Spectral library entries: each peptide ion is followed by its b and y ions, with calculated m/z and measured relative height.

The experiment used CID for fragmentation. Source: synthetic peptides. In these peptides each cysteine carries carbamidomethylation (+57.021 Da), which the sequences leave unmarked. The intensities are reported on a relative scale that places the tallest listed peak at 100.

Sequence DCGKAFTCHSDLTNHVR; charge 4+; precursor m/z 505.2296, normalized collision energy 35
- peak 496.233 I=100 y12(3+)
- peak 581.618 I=26 y15(3+)
- peak 582.244 I=16 b15(3+)
- peak 582.732 I=16 b10(2+)
- peak 370.214 I=13 y6(2+)
- peak 640.245 I=12 b11(2+)
- peak 471.244 I=11 y8(2+)
- peak 539.773 I=10 y9(2+)
- peak 525.289 I=8 y4
- peak 413.528 I=7 y10(3+)
- peak 390.671 I=7 b7(2+)
- peak 461.181 I=6 b4
- peak 411.246 I=5 y3
- peak 626.337 I=5 y5
- peak 447.211 I=5 y11(3+)
- peak 779.365 I=5 y13(2+)
- peak 619.788 I=5 y10(2+)
- peak 470.686 I=4 b8(2+)
- peak 780.334 I=4 b7
- peak 276.065 I=4 b2
- peak 670.312 I=4 y11(2+)
- peak 739.421 I=4 y6
- peak 562.611 I=3 y14(3+)
- peak 274.187 I=3 y2
- peak 804.333 I=3 b14(2+)
- peak 340.147 I=3 b6(2+)
- peak 360.184 I=3 y9(3+)
- peak 519.912 I=3 y13(3+)
- peak 464.861 I=3 b12(3+)
- peak 427.728 I=3 y7(2+)
- peak 696.787 I=3 b12(2+)
- peak 427.166 I=3 b11(3+)
- peak 532.218 I=3 b5
- peak 615.267 I=2 b16(3+)
- peak 679.287 I=2 b6
- peak 313.672 I=2 y5(2+)
- peak 175.119 I=2 y1
- peak 747.311 I=2 b13(2+)
- peak 206.127 I=1 y3(2+)
- peak 333.086 I=1 b3
- peak 263.148 I=1 y4(2+)
- peak 539.216 I=1 b9(2+)
- peak 941.480 I=1 y8
- peak 854.448 I=1 y7
- peak 743.846 I=1 y12(2+)
- peak 285.487 I=1 y7(3+)
- peak 940.365 I=1 b8
- peak 266.613 I=1 b5(2+)
- peak 843.412 I=1 y14(2+)
- peak 247.145 I=1 y6(3+)
- peak 922.396 I=1 b16(2+)
- peak 231.094 I=1 b4(2+)
- peak 175.768 I=1 y4(3+)
- peak 314.498 I=1 y8(3+)
- peak 1078.539 I=1 y9
- peak 1279.483 I=1 b11

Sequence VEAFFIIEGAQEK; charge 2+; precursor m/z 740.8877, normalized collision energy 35
- peak 532.273 I=100 y5
- peak 774.399 I=92 y7
- peak 887.483 I=69 y8
- peak 661.315 I=65 y6
- peak 1034.552 I=61 y9
- peak 949.503 I=58 b8
- peak 707.376 I=50 b6
- peak 820.460 I=33 b7
- peak 1077.562 I=27 b10
- peak 1252.657 I=26 y11
- peak 594.292 I=22 b5
- peak 1181.620 I=19 y10
- peak 475.251 I=19 y4
- peak 404.214 I=16 y3
- peak 1006.524 I=14 b9
- peak 447.224 I=13 b4
- peak 300.155 I=13 b3
- peak 1205.620 I=10 b11
- peak 1334.663 I=9 b12
- peak 229.118 I=8 b2
- peak 691.354 I=6 y12(2+)
- peak 276.155 I=5 y2
- peak 591.314 I=3 y10(2+)
- peak 626.832 I=3 y11(2+)
- peak 331.161 I=2 y6(2+)
- peak 517.779 I=1 y9(2+)
- peak 1381.700 I=1 y12
- peak 444.245 I=1 y8(2+)

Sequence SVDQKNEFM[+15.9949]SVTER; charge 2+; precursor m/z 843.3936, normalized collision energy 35
- peak 1128.499 I=100 y9
- peak 692.830 I=74 y11(2+)
- peak 750.343 I=73 y12(2+)
- peak 885.413 I=41 y7
- peak 1014.456 I=30 y8
- peak 591.310 I=26 y5
- peak 405.209 I=22 y3
- peak 1256.594 I=20 y10
- peak 628.801 I=19 y10(2+)
- peak 738.345 I=19 y6
- peak 801.374 I=18 b7
- peak 672.331 I=12 b6
- peak 1281.578 I=11 b11
- peak 558.288 I=9 b5
- peak 1095.478 I=8 b9
- peak 948.442 I=8 b8
- peak 1511.668 I=8 b13
- peak 430.193 I=7 b4
- peak 504.278 I=5 y4
- peak 302.135 I=4 b3
- peak 1182.510 I=2 b10
- peak 1384.653 I=2 y11
- peak 1499.679 I=2 y12
- peak 304.162 I=2 y2
- peak 756.338 I=2 b13(2+)
- peak 1382.626 I=1 b12
- peak 507.732 I=1 y8(2+)
- peak 641.293 I=1 b11(2+)
- peak 474.725 I=1 b8(2+)
- peak 564.753 I=1 y9(2+)
- peak 443.210 I=1 y7(2+)
- peak 401.190 I=1 b7(2+)